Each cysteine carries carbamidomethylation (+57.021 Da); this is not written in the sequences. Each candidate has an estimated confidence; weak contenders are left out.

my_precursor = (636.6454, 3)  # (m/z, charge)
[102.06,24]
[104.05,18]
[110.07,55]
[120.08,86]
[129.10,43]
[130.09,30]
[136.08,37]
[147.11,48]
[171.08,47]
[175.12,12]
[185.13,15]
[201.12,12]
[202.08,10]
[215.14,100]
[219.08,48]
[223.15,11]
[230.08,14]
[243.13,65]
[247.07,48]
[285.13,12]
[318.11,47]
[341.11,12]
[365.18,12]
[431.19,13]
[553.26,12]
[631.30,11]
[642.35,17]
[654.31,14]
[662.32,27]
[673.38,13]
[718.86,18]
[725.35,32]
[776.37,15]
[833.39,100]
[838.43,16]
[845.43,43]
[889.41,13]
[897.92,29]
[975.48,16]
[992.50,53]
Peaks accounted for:
833.39	y(15)²⁺
215.14	a(2)
120.08	immonium F
243.13	b(2)
110.07	immonium H
147.11	y(1)
219.08	int. SM
129.10	y(1)-H2O
725.35	y(7)
130.09	y(1)-NH3
897.92	y(16)²⁺
662.32	y(12)²⁺
102.06	immonium E
718.86	y(13)²⁺
104.05	immonium M
975.48	y(9)
838.43	y(8)
185.13	int. IA
776.37	y(14)²⁺
654.31	y(6)
230.08	int. ND
889.41	y(16)-NH3²⁺
201.12	int. LS
285.13	int. FH
365.18	y(3)
553.26	y(5)
202.08	int. SN
Match: LENDLSNFHIATTSSMK (99%)
Modifications: none | Calculated mass: 1906.9095 Da | Mass error: +2.6 ppm | Bonds covered: 12 of 16 | Species: Brugia malayi | Observed mass: 1906.914 Da

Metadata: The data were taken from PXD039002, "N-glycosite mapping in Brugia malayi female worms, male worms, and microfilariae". Species of origin: Brugia malayi. Sample conditions: material: whole worms; time: adult male; treatment: PNGase F deglycosylation in 18O water; extract: total tryptic peptides (no enrichment). Protease: trypsin. The mass spectrometer was Q Exactive.